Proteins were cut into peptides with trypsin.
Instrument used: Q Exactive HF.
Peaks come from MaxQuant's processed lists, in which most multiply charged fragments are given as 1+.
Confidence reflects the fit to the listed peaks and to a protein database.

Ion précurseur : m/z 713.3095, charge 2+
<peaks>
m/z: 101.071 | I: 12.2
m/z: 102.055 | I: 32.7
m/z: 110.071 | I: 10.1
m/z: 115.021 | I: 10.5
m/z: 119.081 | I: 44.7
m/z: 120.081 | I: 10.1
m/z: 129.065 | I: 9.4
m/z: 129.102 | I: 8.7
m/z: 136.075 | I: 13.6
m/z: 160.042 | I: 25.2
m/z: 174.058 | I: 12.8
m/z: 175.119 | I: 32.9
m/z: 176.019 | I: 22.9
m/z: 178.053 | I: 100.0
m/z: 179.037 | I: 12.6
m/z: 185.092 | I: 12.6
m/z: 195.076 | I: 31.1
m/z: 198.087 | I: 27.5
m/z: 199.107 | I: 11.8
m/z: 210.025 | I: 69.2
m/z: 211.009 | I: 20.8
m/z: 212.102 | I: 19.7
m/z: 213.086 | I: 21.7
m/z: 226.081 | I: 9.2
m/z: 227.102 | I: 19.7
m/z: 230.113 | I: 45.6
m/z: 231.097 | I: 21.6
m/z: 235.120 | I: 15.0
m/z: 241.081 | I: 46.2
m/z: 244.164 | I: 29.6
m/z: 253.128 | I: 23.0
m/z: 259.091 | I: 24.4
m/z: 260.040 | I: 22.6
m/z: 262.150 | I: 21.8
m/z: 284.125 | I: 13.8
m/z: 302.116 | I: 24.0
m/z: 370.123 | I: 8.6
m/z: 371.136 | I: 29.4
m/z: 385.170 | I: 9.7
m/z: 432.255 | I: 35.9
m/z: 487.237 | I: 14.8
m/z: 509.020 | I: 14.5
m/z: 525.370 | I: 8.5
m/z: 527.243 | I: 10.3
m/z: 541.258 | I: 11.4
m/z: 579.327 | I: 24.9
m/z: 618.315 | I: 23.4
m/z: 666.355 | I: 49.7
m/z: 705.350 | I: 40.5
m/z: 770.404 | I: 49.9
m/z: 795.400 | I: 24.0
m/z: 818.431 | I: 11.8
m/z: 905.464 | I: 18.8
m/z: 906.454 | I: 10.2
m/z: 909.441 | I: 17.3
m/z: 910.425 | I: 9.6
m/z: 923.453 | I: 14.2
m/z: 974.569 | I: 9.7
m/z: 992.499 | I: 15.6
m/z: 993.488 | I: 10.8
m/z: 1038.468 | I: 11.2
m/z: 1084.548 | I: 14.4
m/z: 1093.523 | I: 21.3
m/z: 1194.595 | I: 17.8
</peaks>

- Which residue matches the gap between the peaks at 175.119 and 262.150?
  Here the gap is 87.031, a match for serine (S) with its residue mass of 87.032.

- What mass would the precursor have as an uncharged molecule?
  1424.604 Da, found by subtracting 1.00728 from the m/z and multiplying the difference by 2.

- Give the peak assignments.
    175.12 y1
  262.15 y2
  432.26 y4
  579.33 y5
  666.36 y6
  795.40 y7
  909.44 y8
  1038.47 y9
  259.09 b2
  241.08 b2-H2O
  370.12 b3-H2O
  102.06 a1
  231.10 a2
  120.08 imm(F)

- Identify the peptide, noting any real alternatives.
  #1 EEEENESFGLSR [0.99]

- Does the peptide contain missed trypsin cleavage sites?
  Count: 0.